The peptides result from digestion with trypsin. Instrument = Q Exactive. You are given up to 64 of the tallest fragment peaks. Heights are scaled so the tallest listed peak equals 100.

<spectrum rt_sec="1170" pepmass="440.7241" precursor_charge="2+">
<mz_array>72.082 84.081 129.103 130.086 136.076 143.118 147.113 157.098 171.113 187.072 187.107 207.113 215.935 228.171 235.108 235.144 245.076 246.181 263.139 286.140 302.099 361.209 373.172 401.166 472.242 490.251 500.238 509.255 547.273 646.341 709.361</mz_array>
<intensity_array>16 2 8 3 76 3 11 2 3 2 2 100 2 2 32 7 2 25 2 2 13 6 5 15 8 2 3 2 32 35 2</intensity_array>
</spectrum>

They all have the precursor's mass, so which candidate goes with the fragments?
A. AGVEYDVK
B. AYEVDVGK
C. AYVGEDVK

(C)
How many b and y ions does each candidate match? 3 for A, 3 for B and 7 for C.

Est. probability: 99%
Peaks accounted for: [(207.113, "a(2)"), (136.076, "immonium Y"), (646.341, "y(6)"), (547.273, "y(5)"), (235.108, "b(2)"), (246.181, "y(2)"), (72.082, "immonium V"), (401.166, "int VGED"), (302.099, "int GED"), (147.113, "y(1)"), (472.242, "y(4)-18"), (129.103, "y(1)-18"), (235.144, "int YV-28"), (361.209, "y(3)"), (130.086, "y(1)-17"), (84.081, "immonium K-17"), (263.139, "int YV"), (228.171, "y(2)-18"), (187.072, "int GE"), (157.098, "int VG"), (286.140, "int VGE"), (490.251, "y(4)"), (245.076, "int ED")]